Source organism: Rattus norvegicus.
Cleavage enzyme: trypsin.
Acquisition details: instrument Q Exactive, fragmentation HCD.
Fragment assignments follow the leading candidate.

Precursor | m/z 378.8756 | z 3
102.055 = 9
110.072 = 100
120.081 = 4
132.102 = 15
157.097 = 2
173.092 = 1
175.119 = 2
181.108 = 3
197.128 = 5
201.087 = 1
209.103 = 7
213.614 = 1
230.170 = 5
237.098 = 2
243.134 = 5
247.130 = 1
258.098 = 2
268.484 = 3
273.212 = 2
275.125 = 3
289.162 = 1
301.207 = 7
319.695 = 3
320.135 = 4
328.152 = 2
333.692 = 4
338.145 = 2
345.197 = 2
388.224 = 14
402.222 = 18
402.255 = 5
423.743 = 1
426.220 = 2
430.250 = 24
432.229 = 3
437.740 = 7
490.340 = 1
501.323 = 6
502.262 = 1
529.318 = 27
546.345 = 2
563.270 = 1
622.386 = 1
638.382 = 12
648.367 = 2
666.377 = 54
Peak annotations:
132.102,y1 +L
301.207,b1 +(tmt)-A
430.250,b2 +E
529.318,b3 +V
666.377,b4 +H
333.692,b4^2
402.222,b5^2 +H
437.740,b6^2 +A
502.262,b7^2 +E
243.134,y2-H2O
648.367,b4-H2O
273.212,a1
402.255,a2
501.323,a3
638.382,a4
173.092,internal AE-CO
181.108,internal HA-CO
201.087,internal AE
209.103,internal HA
247.130,internal HH-CO
275.125,internal HH
320.135,internal HAE-H2O
338.145,internal HAE
102.055,Imm-E
110.072,Imm-H
230.170,whole tag
Match: (tmt)-AEVHHAEL (prob. 99%)
Modifications: a TMT 6/10/11-plex tag on the N-terminus
Intensity explained: 86%
Bonds covered: 7 of 7
Organism: Rattus norvegicus
Measured neutral mass: 1133.605 Da
Stretches of unproven order: none